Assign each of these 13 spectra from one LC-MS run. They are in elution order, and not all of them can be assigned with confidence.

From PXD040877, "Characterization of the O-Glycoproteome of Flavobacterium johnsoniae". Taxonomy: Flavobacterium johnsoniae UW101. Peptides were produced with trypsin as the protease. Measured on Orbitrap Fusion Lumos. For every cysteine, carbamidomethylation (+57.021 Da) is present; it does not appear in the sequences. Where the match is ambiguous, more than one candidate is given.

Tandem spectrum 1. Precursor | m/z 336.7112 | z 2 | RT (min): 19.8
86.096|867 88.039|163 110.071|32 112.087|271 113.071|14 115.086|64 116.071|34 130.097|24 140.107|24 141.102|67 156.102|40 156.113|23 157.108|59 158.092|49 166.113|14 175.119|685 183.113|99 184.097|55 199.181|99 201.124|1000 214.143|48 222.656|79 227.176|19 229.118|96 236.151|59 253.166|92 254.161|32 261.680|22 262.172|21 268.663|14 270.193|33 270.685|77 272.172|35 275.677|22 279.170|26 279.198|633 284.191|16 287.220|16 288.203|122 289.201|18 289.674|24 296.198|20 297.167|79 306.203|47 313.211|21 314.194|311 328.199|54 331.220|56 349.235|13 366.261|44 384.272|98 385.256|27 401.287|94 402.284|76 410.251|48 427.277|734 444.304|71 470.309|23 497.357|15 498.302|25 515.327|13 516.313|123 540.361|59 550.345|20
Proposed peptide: no confident match

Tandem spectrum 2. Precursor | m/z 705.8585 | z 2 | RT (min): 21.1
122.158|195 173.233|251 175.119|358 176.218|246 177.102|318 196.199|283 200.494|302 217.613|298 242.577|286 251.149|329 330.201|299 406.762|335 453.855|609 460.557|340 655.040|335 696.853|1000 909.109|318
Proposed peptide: no peptide assigned

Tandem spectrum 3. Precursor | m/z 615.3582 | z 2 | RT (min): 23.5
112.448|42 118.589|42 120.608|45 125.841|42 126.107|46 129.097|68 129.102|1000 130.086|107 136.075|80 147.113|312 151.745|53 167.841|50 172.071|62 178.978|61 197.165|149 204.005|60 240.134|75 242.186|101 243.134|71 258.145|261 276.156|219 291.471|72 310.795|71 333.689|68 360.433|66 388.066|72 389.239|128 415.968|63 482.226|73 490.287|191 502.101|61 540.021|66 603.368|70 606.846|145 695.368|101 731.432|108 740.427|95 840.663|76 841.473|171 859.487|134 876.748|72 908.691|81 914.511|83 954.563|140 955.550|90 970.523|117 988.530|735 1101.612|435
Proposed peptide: KITIPETDKGK, possible, 55% / NEKVKEILEK, unlikely, 15%
Peak identities, assuming the first: y1-H2O (129.102), y1-NH3 (130.086), y1 (147.113), b2 (242.186), parent-NH3^2+ (606.846), y9-H2O (970.523), y9 (988.530), y10 (1101.612)

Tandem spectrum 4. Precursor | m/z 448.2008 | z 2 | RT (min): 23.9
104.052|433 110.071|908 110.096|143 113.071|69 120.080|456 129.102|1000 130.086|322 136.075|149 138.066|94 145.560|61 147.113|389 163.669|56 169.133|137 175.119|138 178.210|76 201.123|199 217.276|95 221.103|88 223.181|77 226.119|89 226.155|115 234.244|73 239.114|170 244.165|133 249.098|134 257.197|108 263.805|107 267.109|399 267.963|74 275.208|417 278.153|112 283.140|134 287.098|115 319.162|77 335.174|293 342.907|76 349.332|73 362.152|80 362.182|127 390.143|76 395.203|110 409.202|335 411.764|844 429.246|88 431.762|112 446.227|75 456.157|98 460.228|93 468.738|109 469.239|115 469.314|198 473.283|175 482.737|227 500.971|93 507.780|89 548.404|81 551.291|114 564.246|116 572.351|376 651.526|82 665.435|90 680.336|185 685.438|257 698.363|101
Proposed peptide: unidentified

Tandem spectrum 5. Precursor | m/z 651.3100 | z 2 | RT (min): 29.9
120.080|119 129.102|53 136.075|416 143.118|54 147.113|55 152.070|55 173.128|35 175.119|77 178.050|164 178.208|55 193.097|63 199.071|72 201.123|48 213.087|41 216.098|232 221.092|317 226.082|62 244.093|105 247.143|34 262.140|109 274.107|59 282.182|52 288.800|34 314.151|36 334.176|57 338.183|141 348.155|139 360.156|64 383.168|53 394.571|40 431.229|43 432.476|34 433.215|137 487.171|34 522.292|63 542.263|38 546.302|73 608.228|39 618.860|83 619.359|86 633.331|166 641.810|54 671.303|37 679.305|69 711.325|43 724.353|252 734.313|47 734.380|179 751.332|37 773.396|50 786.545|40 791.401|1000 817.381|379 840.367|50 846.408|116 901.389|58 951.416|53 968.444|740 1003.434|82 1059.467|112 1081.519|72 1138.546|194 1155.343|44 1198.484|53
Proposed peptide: none found

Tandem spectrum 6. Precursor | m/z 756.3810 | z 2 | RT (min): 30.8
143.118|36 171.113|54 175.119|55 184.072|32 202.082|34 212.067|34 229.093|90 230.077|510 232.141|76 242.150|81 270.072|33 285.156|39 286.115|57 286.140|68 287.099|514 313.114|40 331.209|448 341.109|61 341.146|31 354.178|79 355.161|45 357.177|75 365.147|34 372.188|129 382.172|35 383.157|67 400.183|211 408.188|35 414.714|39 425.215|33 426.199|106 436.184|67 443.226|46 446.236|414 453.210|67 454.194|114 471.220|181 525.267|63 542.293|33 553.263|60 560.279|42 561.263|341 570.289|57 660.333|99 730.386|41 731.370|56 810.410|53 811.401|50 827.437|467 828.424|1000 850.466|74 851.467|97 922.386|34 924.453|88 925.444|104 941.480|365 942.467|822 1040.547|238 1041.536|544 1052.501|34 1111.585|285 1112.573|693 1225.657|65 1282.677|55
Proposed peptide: no reliable match

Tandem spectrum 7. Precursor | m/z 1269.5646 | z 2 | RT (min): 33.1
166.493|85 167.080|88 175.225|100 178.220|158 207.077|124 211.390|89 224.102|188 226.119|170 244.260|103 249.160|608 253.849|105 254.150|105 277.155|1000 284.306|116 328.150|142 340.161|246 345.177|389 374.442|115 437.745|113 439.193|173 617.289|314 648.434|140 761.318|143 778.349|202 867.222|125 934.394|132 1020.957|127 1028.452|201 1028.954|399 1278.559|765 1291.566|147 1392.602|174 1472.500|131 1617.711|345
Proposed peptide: no reliable match

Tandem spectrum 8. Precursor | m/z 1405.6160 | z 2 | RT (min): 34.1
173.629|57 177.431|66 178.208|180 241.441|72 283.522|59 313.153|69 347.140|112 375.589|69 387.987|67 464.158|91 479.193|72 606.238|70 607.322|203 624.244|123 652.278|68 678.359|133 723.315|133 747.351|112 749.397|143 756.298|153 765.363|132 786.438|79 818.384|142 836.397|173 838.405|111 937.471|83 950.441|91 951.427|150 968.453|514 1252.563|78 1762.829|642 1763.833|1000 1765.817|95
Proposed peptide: unknown

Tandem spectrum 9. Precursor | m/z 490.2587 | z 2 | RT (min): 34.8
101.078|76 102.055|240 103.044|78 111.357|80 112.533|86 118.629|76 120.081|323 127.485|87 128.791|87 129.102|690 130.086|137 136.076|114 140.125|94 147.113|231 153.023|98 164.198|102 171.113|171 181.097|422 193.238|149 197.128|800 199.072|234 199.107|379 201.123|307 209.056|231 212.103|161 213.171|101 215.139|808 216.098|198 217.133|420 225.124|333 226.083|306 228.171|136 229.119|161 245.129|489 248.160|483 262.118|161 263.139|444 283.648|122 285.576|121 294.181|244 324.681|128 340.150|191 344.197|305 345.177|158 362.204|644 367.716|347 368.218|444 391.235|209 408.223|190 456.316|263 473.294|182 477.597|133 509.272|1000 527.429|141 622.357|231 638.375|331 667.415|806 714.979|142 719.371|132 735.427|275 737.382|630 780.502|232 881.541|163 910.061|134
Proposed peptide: ELDLFNTK, confident, 98%
Formula: C44H70N10O15 | Protein's organism: Flavobacterium johnsoniae
Peak identities: a1 (102.055), imm. F (120.081), y1-H2O (129.102), y1-NH3 (130.086), y1 (147.113), a2 (215.139), b2-H2O (225.124), y2 (248.160), b3-H2O (340.150), y3-H2O (344.197), y3-NH3 (345.177), y3 (362.204), y4 (509.272), y5 (622.357), y6-H2O (719.371), y6 (737.382)

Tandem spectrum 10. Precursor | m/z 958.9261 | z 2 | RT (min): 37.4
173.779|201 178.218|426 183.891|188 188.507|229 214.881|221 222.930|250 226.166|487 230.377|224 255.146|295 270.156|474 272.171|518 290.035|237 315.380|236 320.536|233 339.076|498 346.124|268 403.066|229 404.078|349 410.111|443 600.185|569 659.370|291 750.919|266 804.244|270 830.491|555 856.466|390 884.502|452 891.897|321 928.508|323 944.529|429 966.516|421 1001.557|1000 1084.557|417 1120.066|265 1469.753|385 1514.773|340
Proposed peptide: no reliable match

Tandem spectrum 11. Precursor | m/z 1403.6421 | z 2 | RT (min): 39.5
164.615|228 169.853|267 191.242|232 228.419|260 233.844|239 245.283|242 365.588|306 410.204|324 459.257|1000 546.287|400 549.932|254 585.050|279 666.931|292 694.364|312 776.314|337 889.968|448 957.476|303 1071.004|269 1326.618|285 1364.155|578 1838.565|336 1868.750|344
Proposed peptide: unknown

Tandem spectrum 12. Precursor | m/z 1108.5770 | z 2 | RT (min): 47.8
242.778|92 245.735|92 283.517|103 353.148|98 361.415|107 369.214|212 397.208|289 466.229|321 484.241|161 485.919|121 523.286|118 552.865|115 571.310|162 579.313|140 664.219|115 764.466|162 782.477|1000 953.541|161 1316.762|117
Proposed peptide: unassigned

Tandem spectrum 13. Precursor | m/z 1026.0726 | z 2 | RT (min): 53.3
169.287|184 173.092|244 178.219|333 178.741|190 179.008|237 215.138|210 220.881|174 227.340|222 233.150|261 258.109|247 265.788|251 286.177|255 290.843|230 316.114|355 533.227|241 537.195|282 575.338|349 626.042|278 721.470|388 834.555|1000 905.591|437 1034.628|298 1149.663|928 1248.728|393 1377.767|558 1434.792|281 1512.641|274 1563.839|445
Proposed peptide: no confident match